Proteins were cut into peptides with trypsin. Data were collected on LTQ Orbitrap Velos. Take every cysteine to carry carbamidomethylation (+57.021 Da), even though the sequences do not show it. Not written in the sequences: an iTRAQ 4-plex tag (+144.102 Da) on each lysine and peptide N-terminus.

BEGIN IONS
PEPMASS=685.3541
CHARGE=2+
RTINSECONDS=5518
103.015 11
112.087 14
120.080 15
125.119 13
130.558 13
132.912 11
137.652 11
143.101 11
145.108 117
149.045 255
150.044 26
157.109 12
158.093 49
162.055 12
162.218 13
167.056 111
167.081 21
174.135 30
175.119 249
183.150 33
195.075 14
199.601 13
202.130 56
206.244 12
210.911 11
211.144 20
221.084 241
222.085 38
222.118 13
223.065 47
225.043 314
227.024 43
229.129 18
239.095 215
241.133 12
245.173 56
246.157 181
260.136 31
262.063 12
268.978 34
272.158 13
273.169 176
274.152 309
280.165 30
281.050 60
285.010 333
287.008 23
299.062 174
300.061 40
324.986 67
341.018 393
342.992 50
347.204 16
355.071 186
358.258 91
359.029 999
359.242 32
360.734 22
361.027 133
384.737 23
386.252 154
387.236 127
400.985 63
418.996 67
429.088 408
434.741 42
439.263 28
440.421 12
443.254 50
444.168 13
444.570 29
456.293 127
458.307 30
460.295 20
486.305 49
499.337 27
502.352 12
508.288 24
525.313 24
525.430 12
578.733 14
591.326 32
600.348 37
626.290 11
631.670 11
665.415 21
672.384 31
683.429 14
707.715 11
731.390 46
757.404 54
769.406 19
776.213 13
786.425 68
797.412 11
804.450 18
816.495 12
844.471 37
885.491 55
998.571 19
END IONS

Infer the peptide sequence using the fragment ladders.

The 2+ precursor at m/z 685.3541 corresponds to a neutral mass of 1368.694 Da.

From the C-terminus, the y series, with water plus one proton (19.018) as its origin:
y1 175.119: +156.101 = R
y2 246.157: +71.038 = A
y3 359.242: +113.085 = L/I
y4 456.293: +97.051 = P
Beyond the last y ion, up to the whole peptide (MH+): 913.41 = a stretch of undetermined residues

In the b series, reading runs from the N-terminus and begins at a proton (1.007):
b1 274.152: +273.145 = E with the terminal +144.10
b2 387.236: +113.084 = L/I
b3 486.305: +99.069 = V
b4 600.348: +114.043 = N

Between the cleavages of b 600.348 and y 456.293, by the precursor mass: 314.07 = a stretch of undetermined residues

The steps fix ELVN<314.07>PLAR, where a mass stands for residues that they leave open. L stands for leucine or isoleucine, which have the same mass.

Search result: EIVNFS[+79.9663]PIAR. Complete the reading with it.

FS[+79.9663] weighs 314.067, for the gap of 314.07.
Total: 1368.692 Da calculated, 1368.694 Da from the precursor.

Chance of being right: 0.99
Interpreted peaks: 175.119 is y1, 246.157 is y2, 359.242 is y3, 456.293 is y4, 274.152 is b1, 387.236 is b2, 486.305 is b3, 600.348 is b4, 157.109 is y1-H2O, 158.093 is y1-NH3, 229.129 is y2-NH3, 439.263 is y4-NH3, 525.313 is y5-H3PO4, 672.384 is y6-H3PO4, 786.425 is y7-H3PO4, 885.491 is y8-H3PO4, 443.254 is y8-H3PO4 2+, 998.571 is y9-H3PO4, 458.307 is a3, 112.087 is R-NH3 immonium, 120.080 is F immonium, 145.108 is cleaved tag